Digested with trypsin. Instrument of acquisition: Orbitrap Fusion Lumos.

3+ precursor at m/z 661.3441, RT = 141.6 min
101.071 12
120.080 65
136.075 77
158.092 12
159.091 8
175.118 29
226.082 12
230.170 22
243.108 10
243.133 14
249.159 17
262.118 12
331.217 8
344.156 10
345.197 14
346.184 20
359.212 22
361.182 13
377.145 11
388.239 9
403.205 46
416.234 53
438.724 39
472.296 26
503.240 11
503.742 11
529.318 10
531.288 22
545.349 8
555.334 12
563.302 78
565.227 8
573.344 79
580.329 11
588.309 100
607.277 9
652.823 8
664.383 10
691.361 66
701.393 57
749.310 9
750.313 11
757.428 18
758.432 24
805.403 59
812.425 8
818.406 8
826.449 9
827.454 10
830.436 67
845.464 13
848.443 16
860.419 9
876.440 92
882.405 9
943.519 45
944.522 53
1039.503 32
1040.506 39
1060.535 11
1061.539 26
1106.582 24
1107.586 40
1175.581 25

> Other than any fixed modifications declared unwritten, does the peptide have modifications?
Yes, list a TMT 6/10/11-plex tag on the N-terminus.

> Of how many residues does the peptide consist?
16 residues long.

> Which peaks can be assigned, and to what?
| m/z | ion |
|---|---|
| 175.118 | y1 +R |
| 361.182 | y3 +GE |
| 531.288 | y5 +GL |
| 588.309 | y6 +G |
| 701.393 | y7 +L |
| 830.436 | y8 +E |
| 943.519 | y9 +L |
| 1106.582 | y10 +Y |
| 345.197 | b1 +[+229.1629]-D |
| 416.234 | b2 +A |
| 563.302 | b3 +F |
| 691.361 | b4 +Q |
| 805.403 | b5 +N |
| 876.440 | b6 +A |
| 1039.503 | b7 +Y |
| 158.092 | y1-NH3 |
| 344.156 | y3-NH3 |
| 812.425 | y8-H2O |
| 388.239 | a2 |
| 848.443 | a6 |
| 243.108 | int QN |
| 243.133 | int LE |
| 101.071 | imm. Q |
| 120.080 | imm. F |
| 136.075 | imm. Y |
| 230.170 | cleaved tag |
| 944.522 | y9 isotope |
| 1040.506 | b7 isotope |

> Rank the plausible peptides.
#1 [+229.1629]-DAFQNAYLELGGLGER (prob. 99%)